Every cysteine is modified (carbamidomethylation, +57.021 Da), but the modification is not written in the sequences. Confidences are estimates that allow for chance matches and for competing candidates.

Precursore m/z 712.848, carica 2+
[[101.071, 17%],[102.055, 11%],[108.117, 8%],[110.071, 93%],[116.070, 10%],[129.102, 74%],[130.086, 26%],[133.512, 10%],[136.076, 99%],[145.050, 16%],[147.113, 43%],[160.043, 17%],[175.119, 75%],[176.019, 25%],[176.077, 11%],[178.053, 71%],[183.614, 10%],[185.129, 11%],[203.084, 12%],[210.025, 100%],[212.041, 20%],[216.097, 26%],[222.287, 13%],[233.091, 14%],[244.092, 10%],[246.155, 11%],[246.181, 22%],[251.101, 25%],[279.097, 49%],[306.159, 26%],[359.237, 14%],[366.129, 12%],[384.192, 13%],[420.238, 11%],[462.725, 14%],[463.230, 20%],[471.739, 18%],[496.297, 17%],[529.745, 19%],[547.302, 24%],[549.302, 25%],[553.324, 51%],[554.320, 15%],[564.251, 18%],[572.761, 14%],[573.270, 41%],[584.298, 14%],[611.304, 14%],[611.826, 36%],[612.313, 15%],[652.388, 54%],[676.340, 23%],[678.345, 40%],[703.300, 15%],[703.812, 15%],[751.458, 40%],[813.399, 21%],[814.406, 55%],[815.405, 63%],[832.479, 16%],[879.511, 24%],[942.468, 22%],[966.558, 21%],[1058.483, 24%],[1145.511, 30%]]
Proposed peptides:
1. GDGNDSQVVGHIAR (prob. 99%)
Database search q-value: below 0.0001; Measured neutral mass: 1423.681 Da; Residues the ladder does not order: G1-D5
Assignments:
101.071  imm Q
110.071  imm H
175.119  y_1
246.155  y_2
359.237  y_3
496.297  y_4
553.324  y_5
652.388  y_6
751.458  y_7
879.511  y_8
966.558  y_9

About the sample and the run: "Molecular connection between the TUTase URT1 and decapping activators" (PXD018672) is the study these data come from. Species: Arabidopsis thaliana. The protease here was trypsin.